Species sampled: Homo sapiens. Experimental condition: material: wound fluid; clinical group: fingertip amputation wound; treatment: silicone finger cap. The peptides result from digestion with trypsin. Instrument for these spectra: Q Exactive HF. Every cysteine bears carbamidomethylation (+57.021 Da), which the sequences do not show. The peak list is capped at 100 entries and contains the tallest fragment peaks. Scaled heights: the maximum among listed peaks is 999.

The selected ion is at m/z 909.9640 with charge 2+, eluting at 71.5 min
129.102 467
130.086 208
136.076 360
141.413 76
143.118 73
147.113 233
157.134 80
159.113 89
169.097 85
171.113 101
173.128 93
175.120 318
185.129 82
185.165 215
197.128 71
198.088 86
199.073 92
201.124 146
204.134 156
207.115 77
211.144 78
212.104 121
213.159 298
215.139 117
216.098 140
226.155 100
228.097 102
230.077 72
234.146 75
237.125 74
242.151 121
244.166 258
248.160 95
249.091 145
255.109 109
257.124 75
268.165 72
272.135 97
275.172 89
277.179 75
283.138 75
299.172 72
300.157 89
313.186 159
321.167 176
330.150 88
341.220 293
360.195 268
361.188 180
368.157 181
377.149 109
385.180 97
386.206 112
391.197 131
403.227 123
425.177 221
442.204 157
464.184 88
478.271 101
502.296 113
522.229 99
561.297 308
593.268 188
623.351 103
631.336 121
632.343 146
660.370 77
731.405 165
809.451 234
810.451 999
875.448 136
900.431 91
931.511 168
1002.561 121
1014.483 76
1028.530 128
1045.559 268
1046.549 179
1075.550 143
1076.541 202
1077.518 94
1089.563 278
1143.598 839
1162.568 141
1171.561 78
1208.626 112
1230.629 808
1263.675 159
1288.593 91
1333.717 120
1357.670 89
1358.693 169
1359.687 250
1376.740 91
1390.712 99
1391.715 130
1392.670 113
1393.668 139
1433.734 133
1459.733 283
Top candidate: IVM[+15.9949]TQSPDSLAVSLGER - very high, 99%
PTMs: oxidation on M3
Elemental formula: C76H131N21O28S
Calculated monoisotopic mass: 1817.9193 Da
Mass error: -3.2 ppm
Backbone bonds with an ion: 12 of 16
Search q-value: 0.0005
Protein's organism: Homo sapiens
Precursor neutral mass: 1817.913 Da
Specificity: one end was not made by the enzyme
Peak labels: 175.12 [y1], 361.19 [y3], 561.30 [y5], 660.37 [y6], 731.41 [y7], 931.51 [y9], 1046.55 [y10], 1143.60 [y11], 1230.63 [y12], 1358.69 [y13], 1459.73 [y14], 213.16 [b2], 360.20 [b3], 1028.53 [y10-H2O], 185.17 [a2], 300.16 [int. LGE], 377.15 [int. M[+15.9949]TQ], 464.18 [int. M[+15.9949]TQS], 1359.69 [y13 13C]